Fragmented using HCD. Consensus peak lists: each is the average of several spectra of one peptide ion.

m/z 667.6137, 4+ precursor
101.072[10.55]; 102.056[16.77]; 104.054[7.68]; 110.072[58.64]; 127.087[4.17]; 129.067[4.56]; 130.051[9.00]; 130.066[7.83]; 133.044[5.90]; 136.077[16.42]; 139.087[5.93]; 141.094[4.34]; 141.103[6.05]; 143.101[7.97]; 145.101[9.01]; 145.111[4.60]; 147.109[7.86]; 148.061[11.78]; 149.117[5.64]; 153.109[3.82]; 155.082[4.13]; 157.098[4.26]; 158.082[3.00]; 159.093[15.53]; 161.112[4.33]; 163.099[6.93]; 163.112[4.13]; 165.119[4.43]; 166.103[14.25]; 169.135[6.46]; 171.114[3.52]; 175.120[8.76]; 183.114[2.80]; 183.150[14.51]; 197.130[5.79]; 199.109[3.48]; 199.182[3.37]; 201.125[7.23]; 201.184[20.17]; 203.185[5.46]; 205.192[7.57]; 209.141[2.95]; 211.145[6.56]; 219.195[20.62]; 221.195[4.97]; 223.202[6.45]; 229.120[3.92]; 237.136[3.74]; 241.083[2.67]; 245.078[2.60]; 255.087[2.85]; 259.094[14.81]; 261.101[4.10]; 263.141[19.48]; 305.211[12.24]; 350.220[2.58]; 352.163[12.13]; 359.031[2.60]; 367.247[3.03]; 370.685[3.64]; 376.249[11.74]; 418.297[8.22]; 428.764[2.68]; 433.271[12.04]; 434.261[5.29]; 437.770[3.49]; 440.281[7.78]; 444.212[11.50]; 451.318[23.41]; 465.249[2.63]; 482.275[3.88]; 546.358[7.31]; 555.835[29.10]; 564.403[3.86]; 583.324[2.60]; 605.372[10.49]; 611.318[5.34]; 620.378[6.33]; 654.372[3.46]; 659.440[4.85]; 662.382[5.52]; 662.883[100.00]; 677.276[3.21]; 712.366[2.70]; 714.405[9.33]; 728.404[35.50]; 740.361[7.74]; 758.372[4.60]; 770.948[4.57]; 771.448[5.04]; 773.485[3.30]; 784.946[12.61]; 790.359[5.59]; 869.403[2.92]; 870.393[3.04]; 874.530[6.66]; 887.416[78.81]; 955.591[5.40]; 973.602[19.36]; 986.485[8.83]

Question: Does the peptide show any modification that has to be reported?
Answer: Yes, record an iTRAQ 8-plex tag on the N-terminus.

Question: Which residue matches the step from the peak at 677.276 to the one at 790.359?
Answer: Measured gap 113.083 versus residue mass 113.084: a match to leucine or isoleucine (L/I).

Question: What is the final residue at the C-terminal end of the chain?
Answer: E, glutamate.

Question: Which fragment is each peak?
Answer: b9 2+ at 662.883, y7 at 887.416, imm H at 110.072, b10 2+ at 728.404, b7 2+ at 555.835, b6 at 973.602, imm E at 102.056, y2-H2O at 259.094, PL-CO internal at 183.150, b11 2+ at 784.946, tag ion at 305.211, HVD internal at 352.163, b1 at 433.271, y1 at 148.061, y7 2+ at 444.212, imm Q at 101.072, b8 2+ at 605.372, y1-H2O at 130.051, y8 at 986.485, PLRDEE internal at 740.361, imm M at 104.054, b2 at 546.358, TV internal at 201.125, b5 at 874.530, PL internal at 211.145, VP-CO internal at 169.135, VP internal at 197.130, y6 at 790.359, b6-H2O at 955.591, PLRDE internal at 611.318, b3 at 659.440, PLRD internal at 482.275, VH internal at 237.136, b9-NH3 2+ at 654.372, b4 at 773.485, y5 at 677.276, y7-NH3 at 870.393, PLR internal at 367.247, VH-CO internal at 209.141, y7-H2O at 869.403, TV-H2O internal at 183.114, DE internal at 245.078

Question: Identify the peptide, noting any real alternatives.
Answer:
- [+304.2054]-QLINTVHVDMLIVPLRDEEE (confidence 0.99)

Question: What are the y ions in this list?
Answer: y1, y5, y6, y7 and y8.

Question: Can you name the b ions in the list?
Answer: b1, b2, b3, b4, b5, b6, b7, b8, b9, b10 and b11.